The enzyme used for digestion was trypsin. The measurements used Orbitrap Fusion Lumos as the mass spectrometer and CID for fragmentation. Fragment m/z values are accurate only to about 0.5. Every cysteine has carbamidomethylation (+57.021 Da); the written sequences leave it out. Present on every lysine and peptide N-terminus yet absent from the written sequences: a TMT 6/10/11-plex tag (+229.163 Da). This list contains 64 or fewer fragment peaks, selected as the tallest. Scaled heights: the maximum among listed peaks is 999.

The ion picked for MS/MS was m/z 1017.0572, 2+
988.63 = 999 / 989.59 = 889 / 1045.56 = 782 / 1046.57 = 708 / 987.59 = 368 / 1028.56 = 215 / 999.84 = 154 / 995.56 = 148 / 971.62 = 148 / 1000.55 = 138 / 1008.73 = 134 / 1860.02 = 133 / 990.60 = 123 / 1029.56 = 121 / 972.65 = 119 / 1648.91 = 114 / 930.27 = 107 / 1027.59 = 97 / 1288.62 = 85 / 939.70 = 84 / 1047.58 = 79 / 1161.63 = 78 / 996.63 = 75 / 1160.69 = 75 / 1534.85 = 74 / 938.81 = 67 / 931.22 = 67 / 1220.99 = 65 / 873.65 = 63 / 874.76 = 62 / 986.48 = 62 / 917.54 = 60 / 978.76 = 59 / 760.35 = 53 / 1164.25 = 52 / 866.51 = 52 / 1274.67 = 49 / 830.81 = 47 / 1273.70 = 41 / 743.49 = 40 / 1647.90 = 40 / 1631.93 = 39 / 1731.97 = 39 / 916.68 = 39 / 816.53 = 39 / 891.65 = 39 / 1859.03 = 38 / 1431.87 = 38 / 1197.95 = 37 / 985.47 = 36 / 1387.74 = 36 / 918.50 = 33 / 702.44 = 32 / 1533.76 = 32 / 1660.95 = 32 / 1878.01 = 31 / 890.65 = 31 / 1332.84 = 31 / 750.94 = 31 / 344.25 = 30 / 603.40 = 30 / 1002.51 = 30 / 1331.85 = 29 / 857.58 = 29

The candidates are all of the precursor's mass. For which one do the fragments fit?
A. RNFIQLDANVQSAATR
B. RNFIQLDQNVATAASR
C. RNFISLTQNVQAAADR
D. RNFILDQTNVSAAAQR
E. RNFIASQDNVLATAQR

D fits best. Match counts for b and y ions: 7 for A, 7 for B, 7 for C, 16 for D and 11 for E.

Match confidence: 0.99
Assigned peaks: 603.40 y6+, 702.44 y7+, 743.49 b4-NH3+, 760.35 b4+, 816.53 y8+, 873.65 b5+, 917.54 y9+, 918.50 y9+ M+1, 930.27 b15++, 971.62 b6-NH3+, 988.63 b6+, 1027.59 y10-H2O+, 1028.56 y10-NH3+, 1029.56 y10-NH3+ M+1, 1045.56 y10+, 1160.69 y11+, 1273.70 y12+, 1331.85 b9+, 1533.76 y14+, 1631.93 a13+, 1647.90 y15+, 1859.03 b15+